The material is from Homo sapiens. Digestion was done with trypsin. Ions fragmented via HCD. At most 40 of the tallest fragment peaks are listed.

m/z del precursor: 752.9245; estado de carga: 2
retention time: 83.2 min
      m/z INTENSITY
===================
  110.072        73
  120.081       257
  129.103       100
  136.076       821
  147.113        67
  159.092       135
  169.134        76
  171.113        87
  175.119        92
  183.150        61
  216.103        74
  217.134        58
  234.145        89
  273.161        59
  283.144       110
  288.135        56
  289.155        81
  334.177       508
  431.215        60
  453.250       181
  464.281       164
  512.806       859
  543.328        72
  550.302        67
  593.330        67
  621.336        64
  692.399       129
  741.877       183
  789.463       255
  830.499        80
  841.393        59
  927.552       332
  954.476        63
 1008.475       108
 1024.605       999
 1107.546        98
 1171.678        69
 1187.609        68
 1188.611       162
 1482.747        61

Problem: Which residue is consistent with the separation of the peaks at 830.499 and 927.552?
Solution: The spacing of 97.053 matches proline (P), whose residue mass is 97.053.

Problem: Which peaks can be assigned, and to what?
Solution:
147.113,y1 +K
234.145,y2 +S
830.499,y8
927.552,y9 +P
464.281,y9^2
1024.605,y10 +P
512.806,y10^2
1171.678,y11 +F
171.113,b2 +IG
334.177,b3 +Y
129.103,y1-H2O
593.330,internal-PPGIVE
120.081,F immonium
136.076,Y immonium

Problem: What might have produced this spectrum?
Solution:
#1 IGYFPPGIVEVVSK: 0.99

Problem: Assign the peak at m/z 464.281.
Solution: The ion observed at m/z 464.281 is y9^2. It represents the last 9 residues (PGIVEVVSK), charge 2+.

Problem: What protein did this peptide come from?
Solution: Caskin-2 (CASKIN2, Q8WXE0), residues 334 to 347.